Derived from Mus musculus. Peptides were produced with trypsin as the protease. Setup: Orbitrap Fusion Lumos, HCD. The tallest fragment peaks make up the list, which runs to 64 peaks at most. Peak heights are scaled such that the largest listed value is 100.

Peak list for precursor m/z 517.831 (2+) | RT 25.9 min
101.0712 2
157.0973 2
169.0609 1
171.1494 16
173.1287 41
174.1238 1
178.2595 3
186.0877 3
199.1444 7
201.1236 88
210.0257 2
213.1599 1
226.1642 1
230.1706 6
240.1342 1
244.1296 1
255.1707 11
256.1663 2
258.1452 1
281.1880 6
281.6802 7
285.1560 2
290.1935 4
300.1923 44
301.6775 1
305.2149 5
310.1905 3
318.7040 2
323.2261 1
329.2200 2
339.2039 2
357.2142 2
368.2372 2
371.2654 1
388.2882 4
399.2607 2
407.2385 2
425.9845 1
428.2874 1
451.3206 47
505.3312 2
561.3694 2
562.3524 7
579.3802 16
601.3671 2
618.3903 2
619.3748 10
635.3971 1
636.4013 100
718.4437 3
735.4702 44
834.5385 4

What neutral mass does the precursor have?
Using (m/z − 1.00728) × 2, the mass is 1033.647 Da.

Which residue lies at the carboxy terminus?
Lysine, written K.

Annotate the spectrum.
451.3206 = y1+, 579.3802 = y2+, 636.4013 = y3+, 735.4702 = y4+, 368.2372 = y4++, 834.5385 = y5+, 201.1236 = b2+, 300.1923 = b3+, 399.2607 = b4+, 561.3694 = y2-H2O+, 562.3524 = y2-NH3+, 618.3903 = y3-H2O+, 619.3748 = y3-NH3+, 718.4437 = y4-NH3+, 173.1287 = a2+, 371.2654 = a4+, 157.0973 = internal-VG, 171.1494 = internal-VV-CO, 186.0877 = internal-GQ, 199.1444 = internal-VV, 213.1599 = internal-LV, 256.1663 = internal-VVG, 285.1560 = internal-VGQ, 101.0712 = Q immonium, 305.2149 = whole tag

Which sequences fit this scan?
SLVVGQK(tmtpro) (confidence 98%)

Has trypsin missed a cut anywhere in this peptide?
The peptide contains none.

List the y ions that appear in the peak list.
y1, y2, y3, y4 and y5.

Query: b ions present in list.
b2, b3 and b4.

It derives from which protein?
Protein-glutamine gamma-glutamyltransferase 2 (Tgm2, P21981), residues 419 to 425.